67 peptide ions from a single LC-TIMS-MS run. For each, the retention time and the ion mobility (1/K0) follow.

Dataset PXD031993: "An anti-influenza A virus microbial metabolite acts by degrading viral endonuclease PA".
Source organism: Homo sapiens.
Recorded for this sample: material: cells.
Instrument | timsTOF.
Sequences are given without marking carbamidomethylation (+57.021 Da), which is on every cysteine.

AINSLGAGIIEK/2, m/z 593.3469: 42.3 min, 1/K0 0.945
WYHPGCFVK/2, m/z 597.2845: 30.8 min, 1/K0 0.902
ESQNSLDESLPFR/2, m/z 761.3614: 48.3 min, 1/K0 1.039
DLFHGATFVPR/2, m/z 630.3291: 51.4 min, 1/K0 0.935
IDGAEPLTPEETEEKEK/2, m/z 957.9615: 21.6 min, 1/K0 1.136
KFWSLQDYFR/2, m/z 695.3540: 64.5 min, 1/K0 0.993
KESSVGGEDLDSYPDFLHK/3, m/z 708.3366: 43.1 min, 1/K0 0.945
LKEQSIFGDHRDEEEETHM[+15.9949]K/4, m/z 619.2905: 13.3 min, 1/K0 0.870
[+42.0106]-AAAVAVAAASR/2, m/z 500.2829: 45.9 min, 1/K0 0.885
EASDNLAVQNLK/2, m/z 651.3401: 27.5 min, 1/K0 0.957
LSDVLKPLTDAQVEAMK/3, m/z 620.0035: 53.9 min, 1/K0 0.890
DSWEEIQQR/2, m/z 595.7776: 27.8 min, 1/K0 0.905
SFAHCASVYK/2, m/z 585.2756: 12.2 min, 1/K0 0.931
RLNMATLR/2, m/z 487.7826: 18.5 min, 1/K0 0.845
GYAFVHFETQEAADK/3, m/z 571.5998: 39.9 min, 1/K0 0.804
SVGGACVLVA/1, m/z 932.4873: 43.1 min, 1/K0 1.144
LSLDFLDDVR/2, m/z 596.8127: 75.2 min, 1/K0 0.932
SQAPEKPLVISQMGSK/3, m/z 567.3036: 28.7 min, 1/K0 0.805
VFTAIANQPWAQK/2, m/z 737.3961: 48.7 min, 1/K0 1.032
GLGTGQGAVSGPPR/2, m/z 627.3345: 17.5 min, 1/K0 0.934
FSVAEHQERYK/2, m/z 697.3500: 18.2 min, 1/K0 1.031
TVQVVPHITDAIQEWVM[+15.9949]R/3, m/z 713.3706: 74.6 min, 1/K0 0.975
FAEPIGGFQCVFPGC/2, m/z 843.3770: 79.8 min, 1/K0 1.054
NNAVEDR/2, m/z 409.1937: 6.7 min, 1/K0 0.767
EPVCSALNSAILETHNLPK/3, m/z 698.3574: 56.7 min, 1/K0 0.996
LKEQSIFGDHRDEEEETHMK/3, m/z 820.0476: 18.1 min, 1/K0 0.985
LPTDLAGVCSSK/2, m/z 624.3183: 33.2 min, 1/K0 0.940
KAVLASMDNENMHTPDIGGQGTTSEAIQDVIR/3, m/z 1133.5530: 55.5 min, 1/K0 1.163
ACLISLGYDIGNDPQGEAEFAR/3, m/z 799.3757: 69.1 min, 1/K0 0.945
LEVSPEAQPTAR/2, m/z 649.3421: 20.6 min, 1/K0 0.937
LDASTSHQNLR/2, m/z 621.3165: 8.0 min, 1/K0 0.965
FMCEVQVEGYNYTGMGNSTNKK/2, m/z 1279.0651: 43.4 min, 1/K0 1.304
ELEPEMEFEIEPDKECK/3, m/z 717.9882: 50.5 min, 1/K0 0.981
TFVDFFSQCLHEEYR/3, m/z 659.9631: 73.0 min, 1/K0 0.909
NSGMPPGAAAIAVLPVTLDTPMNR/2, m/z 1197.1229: 81.4 min, 1/K0 1.309
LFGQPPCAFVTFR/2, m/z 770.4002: 68.9 min, 1/K0 1.019
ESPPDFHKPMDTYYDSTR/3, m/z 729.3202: 31.9 min, 1/K0 0.902
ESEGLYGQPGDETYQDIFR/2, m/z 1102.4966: 60.5 min, 1/K0 1.203
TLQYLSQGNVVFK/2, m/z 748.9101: 52.7 min, 1/K0 1.040
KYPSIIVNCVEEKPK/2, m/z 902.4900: 29.6 min, 1/K0 1.212
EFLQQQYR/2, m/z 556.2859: 24.6 min, 1/K0 0.880
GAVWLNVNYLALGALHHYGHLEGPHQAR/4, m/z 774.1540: 69.3 min, 1/K0 1.017
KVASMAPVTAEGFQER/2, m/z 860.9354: 31.0 min, 1/K0 1.090
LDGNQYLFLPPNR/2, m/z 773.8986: 58.2 min, 1/K0 1.034
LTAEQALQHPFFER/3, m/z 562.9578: 51.8 min, 1/K0 0.871
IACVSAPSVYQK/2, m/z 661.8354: 28.3 min, 1/K0 0.966
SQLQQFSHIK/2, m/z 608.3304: 21.6 min, 1/K0 0.953
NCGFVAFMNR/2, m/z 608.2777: 49.6 min, 1/K0 0.920
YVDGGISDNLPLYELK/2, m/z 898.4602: 67.1 min, 1/K0 1.128
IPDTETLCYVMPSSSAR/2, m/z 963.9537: 54.3 min, 1/K0 1.142
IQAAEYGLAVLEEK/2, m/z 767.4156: 61.5 min, 1/K0 1.050
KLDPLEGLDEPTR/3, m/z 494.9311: 41.4 min, 1/K0 0.802
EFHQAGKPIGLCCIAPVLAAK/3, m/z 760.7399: 52.9 min, 1/K0 0.960
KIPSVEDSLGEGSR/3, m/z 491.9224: 27.1 min, 1/K0 0.770
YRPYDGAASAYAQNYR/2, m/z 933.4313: 26.0 min, 1/K0 1.130
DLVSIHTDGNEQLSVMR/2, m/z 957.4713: 48.2 min, 1/K0 1.143
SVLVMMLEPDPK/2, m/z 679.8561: 66.1 min, 1/K0 0.966
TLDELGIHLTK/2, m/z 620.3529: 44.3 min, 1/K0 0.990
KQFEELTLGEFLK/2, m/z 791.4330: 65.3 min, 1/K0 1.078
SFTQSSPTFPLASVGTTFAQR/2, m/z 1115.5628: 72.3 min, 1/K0 1.282
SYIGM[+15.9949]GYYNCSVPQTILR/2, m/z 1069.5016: 57.4 min, 1/K0 1.213
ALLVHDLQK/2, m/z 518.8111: 23.4 min, 1/K0 0.890
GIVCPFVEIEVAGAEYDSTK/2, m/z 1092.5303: 77.9 min, 1/K0 1.253
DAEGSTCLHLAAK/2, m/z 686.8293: 19.8 min, 1/K0 0.998
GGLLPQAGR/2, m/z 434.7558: 27.8 min, 1/K0 0.803
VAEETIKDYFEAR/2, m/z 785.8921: 43.0 min, 1/K0 1.104
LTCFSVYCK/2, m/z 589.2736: 34.6 min, 1/K0 0.915